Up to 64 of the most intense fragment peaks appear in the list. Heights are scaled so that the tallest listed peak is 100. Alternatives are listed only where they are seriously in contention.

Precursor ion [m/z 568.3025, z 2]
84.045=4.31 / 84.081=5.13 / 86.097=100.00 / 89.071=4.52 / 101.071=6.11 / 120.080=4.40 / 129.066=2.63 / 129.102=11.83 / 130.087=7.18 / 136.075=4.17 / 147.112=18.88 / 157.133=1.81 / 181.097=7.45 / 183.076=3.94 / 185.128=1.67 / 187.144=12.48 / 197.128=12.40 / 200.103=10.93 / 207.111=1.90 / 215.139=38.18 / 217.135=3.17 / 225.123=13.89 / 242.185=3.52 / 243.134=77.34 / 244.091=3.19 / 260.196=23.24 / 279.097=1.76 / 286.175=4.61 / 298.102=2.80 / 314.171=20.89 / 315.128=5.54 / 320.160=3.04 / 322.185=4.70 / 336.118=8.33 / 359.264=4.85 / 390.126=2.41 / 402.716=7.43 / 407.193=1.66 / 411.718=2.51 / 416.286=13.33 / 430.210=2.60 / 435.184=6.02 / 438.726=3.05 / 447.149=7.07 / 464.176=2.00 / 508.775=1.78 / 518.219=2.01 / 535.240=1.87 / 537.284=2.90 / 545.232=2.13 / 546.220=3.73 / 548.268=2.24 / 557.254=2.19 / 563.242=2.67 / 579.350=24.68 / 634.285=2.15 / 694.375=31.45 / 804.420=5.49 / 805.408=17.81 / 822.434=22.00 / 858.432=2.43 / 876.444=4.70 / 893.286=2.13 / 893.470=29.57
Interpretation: (fo)-TIAQDYGVLK (confidence 85%)
Elemental formula: C51H82N12O17
Calculated mass: 1134.5921 Da
Error: -1.4 ppm
Intensity explained: 85%
Neutral mass: 1134.590 Da
Peaks accounted for:
84.045=4.31 <imm(Q-NH3)> / 84.081=5.13 <imm(K-NH3)> / 86.097=100.00 <imm(L/I)> / 89.071=4.52 <?> / 101.071=6.11 <imm(Q)> / 120.080=4.40 <?> / 129.066=2.63 <?> / 129.102=11.83 <y1-H2O> / 130.087=7.18 <y1-NH3> / 136.075=4.17 <imm(Y)> / 147.112=18.88 <y1> / 157.133=1.81 <int(IA-CO)> / 181.097=7.45 <?> / 183.076=3.94 <?> / 185.128=1.67 <int(IA)> / 187.144=12.48 <?> / 197.128=12.40 <?> / 200.103=10.93 <int(AQ)> / 207.111=1.90 <?> / 215.139=38.18 <a2> / 217.135=3.17 <?> / 225.123=13.89 <b2-H2O> / 242.185=3.52 <y2-H2O> / 243.134=77.34 <b2> / 244.091=3.19 <int(QD)> / 260.196=23.24 <y2> / 279.097=1.76 <int(DY)> / 286.175=4.61 <a3> / 298.102=2.80 <?> / 314.171=20.89 <b3> / 315.128=5.54 <int(AQD)> / 320.160=3.04 <int(YGV)> / 322.185=4.70 <?> / 336.118=8.33 <int(DYG)> / 359.264=4.85 <y3> / 390.126=2.41 <?> / 402.716=7.43 <y7-H2O++> / 407.193=1.66 <?> / 411.718=2.51 <y7++> / 416.286=13.33 <y4> / 430.210=2.60 <?> / 435.184=6.02 <int(DYGV)> / 438.726=3.05 <y8-NH3++> / 447.149=7.07 <?> / 464.176=2.00 <int(QDYG)> / 508.775=1.78 <?> / 518.219=2.01 <?> / 535.240=1.87 <?> / 537.284=2.90 <?> / 545.232=2.13 <?> / 546.220=3.73 <?> / 548.268=2.24 <?> / 557.254=2.19 <b5> / 563.242=2.67 <?> / 579.350=24.68 <y5> / 634.285=2.15 <?> / 694.375=31.45 <y6> / 804.420=5.49 <y7-H2O> / 805.408=17.81 <y7-NH3> / 822.434=22.00 <y7> / 858.432=2.43 <?> / 876.444=4.70 <y8-NH3> / 893.286=2.13 <?> / 893.470=29.57 <y8>

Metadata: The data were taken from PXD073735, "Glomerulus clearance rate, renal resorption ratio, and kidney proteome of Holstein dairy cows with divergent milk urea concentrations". The sample material stems from Bos taurus. Sample conditions: strain: German Holstein; material: kidney cortex and medulla; medium: total mixed ration, 15% crude protein. Enzyme: trypsin. Spectrometer: Q Exactive HF.